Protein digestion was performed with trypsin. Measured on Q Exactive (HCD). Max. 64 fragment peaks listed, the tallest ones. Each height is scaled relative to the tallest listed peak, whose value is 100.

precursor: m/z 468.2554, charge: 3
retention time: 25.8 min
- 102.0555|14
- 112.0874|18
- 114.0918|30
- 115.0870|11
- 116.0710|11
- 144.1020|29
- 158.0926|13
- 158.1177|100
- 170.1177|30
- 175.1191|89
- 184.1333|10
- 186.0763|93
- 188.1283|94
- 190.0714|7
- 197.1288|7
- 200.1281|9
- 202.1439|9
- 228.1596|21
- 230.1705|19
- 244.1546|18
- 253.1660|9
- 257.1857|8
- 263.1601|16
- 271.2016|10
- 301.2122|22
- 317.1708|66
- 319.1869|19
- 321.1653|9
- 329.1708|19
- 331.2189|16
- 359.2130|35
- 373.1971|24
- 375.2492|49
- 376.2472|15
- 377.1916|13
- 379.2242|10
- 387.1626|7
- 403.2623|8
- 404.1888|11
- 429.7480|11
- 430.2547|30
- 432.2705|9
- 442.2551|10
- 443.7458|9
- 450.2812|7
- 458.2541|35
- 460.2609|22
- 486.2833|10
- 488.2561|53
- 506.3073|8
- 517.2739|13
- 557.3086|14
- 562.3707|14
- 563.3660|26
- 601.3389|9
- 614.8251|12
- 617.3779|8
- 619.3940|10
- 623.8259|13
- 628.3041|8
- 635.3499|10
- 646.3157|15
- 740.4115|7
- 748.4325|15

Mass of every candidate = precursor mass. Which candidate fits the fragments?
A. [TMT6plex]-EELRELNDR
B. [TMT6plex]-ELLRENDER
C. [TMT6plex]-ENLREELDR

It is A, [TMT6plex]-EELRELNDR. Matched b and y fragment ions: 12 for A, 3 for B and 4 for C.

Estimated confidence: confident
Peak annotations: immonium E (102.06), immonium R-17 (112.09), y1-17 (158.09), y1 (175.12), tag ion (230.17), a1 (331.22), b1 (359.21), b4(2+) (379.22), y3-17 (387.16), y3 (404.19), b5(2+) (443.75), y7(2+) (458.25), a2 (460.26), b2 (488.26), y4 (517.27), b7(2+) (557.31), b3 (601.34), b8(2+) (614.83), y5-18 (628.30), y5 (646.32), b4-17 (740.41)